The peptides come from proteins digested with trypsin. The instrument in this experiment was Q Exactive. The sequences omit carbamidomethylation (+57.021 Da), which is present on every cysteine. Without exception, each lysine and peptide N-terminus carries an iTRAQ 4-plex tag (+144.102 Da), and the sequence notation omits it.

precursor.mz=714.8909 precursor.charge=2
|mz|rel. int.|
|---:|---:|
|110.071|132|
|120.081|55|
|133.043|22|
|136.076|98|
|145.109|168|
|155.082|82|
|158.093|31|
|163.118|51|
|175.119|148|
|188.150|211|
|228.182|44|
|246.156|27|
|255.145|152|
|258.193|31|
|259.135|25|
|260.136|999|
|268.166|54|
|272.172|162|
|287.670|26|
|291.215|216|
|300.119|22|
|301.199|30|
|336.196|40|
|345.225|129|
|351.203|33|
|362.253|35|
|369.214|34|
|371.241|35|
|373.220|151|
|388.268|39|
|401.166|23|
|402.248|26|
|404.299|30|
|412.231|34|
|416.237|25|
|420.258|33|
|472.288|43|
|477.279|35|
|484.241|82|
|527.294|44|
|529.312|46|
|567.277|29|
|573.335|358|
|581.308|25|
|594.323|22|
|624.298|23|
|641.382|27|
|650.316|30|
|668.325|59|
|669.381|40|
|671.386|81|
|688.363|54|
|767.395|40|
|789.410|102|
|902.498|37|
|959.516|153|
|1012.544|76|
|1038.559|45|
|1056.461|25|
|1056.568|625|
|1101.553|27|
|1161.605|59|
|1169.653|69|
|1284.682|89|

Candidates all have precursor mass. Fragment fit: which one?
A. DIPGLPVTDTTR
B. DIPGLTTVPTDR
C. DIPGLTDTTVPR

Best fit: C
Tally of matched b and y ions: 9 for A, 10 for B and 14 for C.

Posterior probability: 0.99
Peak labels: 175.119 y1 +R; 272.172 y2 +P; 371.241 y3 +V; 472.288 y4 +T; 573.335 y5 +T; 688.363 y6 +D; 789.410 y7 +T; 902.498 y8 +L; 959.516 y9 +G; 1056.568 y10 +P; 1169.653 y11 +I; 260.136 b1 +D; 373.220 b2 +I; 527.294 b4 +PG; 158.093 y1-NH3; 255.145 y2-NH3; 1038.559 y10-H2O; 345.225 a2; 155.082 internal-PG; 268.166 internal-IPG; 369.214 internal-PGLT; 484.241 internal-PGLTD; 145.109 cleaved tag